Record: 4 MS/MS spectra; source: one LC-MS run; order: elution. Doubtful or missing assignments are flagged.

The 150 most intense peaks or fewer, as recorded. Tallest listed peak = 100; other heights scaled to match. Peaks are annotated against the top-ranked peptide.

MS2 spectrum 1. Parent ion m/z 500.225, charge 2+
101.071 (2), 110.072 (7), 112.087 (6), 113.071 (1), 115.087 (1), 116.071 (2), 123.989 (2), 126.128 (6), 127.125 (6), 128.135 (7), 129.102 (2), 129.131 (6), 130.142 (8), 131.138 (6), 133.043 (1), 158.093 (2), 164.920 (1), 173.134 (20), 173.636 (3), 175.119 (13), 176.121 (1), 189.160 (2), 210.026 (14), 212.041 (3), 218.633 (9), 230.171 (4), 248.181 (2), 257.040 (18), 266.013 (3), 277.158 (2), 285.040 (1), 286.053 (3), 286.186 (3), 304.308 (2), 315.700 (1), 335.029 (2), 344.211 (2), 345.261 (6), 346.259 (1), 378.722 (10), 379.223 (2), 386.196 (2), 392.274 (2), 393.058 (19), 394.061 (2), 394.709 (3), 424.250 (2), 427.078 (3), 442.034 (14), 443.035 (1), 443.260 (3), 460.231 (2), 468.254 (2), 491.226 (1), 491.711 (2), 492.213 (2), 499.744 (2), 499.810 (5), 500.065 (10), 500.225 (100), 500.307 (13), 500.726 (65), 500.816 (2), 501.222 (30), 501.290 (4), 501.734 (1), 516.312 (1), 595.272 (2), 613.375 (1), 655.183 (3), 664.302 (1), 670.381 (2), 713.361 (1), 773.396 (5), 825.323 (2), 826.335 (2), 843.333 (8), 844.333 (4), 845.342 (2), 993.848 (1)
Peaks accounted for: no ion series assigned
Sequence: none found
Observed mass: 998.435 Da

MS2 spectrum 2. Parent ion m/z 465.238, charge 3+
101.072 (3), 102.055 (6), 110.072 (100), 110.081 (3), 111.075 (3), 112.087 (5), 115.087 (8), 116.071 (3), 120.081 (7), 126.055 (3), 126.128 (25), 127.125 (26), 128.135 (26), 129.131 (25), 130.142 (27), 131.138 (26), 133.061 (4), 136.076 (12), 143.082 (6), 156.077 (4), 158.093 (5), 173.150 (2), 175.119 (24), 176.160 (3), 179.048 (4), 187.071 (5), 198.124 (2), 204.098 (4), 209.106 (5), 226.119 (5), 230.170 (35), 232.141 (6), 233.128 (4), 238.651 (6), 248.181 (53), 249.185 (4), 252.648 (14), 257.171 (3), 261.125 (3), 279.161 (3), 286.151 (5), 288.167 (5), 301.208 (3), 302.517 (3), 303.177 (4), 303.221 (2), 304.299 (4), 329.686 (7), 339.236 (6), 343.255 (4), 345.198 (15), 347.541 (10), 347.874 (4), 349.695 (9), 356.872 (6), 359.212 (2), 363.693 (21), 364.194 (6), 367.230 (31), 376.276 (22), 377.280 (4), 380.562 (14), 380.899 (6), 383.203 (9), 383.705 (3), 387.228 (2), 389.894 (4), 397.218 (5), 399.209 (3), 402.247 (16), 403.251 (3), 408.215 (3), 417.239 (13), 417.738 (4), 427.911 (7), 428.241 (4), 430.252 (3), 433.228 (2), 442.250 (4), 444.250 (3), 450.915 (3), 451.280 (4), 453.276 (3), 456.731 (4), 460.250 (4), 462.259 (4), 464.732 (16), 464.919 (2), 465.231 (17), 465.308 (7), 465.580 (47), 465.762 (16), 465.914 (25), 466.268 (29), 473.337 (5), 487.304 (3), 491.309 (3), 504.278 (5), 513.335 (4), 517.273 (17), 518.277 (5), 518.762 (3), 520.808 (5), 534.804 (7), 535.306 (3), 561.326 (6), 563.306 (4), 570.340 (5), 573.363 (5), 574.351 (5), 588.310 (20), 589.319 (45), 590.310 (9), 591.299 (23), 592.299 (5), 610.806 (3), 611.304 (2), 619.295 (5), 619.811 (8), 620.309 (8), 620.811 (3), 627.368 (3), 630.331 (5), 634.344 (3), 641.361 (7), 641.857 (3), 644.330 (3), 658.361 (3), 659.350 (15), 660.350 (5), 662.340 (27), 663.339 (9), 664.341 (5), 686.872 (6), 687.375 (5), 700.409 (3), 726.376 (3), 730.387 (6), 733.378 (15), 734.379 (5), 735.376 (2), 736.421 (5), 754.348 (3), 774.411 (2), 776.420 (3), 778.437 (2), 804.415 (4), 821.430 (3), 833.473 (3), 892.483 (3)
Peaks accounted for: no ion series assigned
Sequence: none found
Observed mass: 1392.692 Da
Seems to contain ions of: [+229.1629]-MTEAAAADVQR/3 at m/z 464.58, with 175.119 is y1+, 303.177 is y2+, 402.247 is y3+, 462.259 is b2+, 517.273 is y4+, 588.310 is y5+, 591.299 is b3+, 659.350 is y6+, 662.340 is b4+, 730.387 is y7+, 733.378 is b5+, 804.415 is b6+

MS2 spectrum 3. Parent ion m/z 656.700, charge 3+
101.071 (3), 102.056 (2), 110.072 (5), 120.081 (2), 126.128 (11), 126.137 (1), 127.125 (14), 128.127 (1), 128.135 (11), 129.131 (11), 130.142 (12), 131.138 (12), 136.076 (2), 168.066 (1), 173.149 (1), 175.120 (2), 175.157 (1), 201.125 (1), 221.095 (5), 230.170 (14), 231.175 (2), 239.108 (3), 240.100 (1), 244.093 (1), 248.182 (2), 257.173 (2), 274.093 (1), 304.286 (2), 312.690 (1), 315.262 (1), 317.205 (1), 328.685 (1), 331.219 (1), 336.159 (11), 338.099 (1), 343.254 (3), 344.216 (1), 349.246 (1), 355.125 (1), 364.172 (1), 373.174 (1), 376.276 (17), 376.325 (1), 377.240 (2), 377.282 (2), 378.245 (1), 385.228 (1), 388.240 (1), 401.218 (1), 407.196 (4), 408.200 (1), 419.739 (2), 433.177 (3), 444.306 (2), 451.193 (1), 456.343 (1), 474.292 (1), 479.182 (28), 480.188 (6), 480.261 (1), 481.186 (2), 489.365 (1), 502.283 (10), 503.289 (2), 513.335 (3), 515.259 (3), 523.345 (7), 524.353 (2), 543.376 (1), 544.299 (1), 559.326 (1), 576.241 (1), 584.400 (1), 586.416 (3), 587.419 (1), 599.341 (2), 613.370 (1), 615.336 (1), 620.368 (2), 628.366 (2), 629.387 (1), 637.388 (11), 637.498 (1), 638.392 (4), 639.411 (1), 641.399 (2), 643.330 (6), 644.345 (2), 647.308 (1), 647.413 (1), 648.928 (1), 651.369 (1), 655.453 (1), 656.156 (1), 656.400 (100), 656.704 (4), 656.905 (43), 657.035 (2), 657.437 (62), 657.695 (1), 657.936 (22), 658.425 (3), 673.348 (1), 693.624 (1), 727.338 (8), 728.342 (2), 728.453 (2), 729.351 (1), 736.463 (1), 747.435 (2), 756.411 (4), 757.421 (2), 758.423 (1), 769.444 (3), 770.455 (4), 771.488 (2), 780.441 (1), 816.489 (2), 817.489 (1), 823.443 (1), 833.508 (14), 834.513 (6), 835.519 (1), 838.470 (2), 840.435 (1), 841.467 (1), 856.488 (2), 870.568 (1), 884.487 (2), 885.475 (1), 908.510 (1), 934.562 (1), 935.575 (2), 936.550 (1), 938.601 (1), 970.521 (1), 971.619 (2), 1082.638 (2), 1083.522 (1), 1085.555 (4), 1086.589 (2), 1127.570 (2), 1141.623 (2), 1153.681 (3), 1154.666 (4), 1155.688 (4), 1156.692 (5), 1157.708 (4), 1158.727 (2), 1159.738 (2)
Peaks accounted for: 101.071 is Q immonium, 102.056 is E immonium, 110.072 is H immonium, 126.128 is reporter, 127.125 is reporter, 128.127 is reporter, 128.135 is reporter, 129.131 is reporter, 130.142 is reporter, 131.138 is reporter, 230.170 is cleaved tag, 231.175 is cleaved tag isotope, 257.173 is y2++, 312.690 is y3-NH3++, 315.262 is a1+, 343.254 is b1+, 376.276 is y1+, 377.282 is y1+ isotope, 456.343 is b2+, 513.335 is y2+, 584.400 is b3+, 641.399 is y3+, 770.455 is b5+, 1085.555 is b8+, 1127.570 is y7+
Sequence: [+229.1629]-LLQADAEDLEQHK[+229.1629] - 0.80
Observed mass: 1967.078 Da
Likely interfering peptide: [+229.1629]-YSYLQQDLPDNPER/3 at m/z 656.33, with 175.120 is y1+, 515.259 is y4+, 643.330 is b3+, 727.338 is y6+, 756.411 is b4+

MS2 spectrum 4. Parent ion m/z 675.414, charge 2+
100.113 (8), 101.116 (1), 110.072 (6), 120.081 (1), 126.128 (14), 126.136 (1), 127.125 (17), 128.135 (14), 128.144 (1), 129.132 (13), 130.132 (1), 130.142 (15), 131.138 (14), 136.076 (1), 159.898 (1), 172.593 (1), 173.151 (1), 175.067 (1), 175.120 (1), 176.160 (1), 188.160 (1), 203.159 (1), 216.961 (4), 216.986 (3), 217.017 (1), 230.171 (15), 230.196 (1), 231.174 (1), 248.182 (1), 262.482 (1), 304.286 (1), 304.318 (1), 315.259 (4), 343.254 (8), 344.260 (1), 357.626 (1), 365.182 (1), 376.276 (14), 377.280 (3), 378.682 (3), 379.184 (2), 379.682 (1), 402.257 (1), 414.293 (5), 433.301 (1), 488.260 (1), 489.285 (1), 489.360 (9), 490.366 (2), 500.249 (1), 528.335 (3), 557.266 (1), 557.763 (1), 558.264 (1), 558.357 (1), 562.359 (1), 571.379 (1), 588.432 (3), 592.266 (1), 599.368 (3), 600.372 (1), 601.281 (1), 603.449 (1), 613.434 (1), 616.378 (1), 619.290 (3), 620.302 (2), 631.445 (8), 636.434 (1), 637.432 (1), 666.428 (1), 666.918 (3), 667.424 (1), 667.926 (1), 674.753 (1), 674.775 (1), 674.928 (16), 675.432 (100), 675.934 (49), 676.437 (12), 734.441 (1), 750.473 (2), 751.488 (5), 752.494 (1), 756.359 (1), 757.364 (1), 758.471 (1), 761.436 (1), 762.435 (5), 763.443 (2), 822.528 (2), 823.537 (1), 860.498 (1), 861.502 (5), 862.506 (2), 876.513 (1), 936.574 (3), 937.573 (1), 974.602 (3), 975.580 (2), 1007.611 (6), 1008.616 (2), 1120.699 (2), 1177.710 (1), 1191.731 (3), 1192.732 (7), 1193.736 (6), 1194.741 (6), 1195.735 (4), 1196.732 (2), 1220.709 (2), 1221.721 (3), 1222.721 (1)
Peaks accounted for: no ion series assigned
Sequence: unknown
Observed mass: 1348.813 Da
Seems to contain ions of: [+229.1629]-IANAYVIK[+229.1629]/2 at m/z 675.43, with 376.276 is y1+, 414.293 is b2+, 489.360 is y2+, 528.335 is b3+, 588.432 is y3+, 599.368 is b4+, 751.488 is y4+, 762.435 is b5+, 822.528 is y5+, 861.502 is b6+, 936.574 is y6+, 1007.611 is y7+

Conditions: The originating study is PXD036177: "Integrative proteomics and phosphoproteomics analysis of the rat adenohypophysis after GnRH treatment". Sample species: Rattus norvegicus. Adenohypophysis lysed in 8 M urea, reduced, alkylated, trypsin digested, TMT labelled, high-pH reverse-phase fractionated, IMAC phosphopeptide enrichment; EASY-nLC 1200 nanoLC coupled to Q Exactive HF-X, DDA, MaxQuant. The sample: material: adenohypophysis; multiplexed conditions: negative control and GnRH (gonadorelin) treated. Proteolysis was carried out with trypsin. Peptide fragmentation: HCD.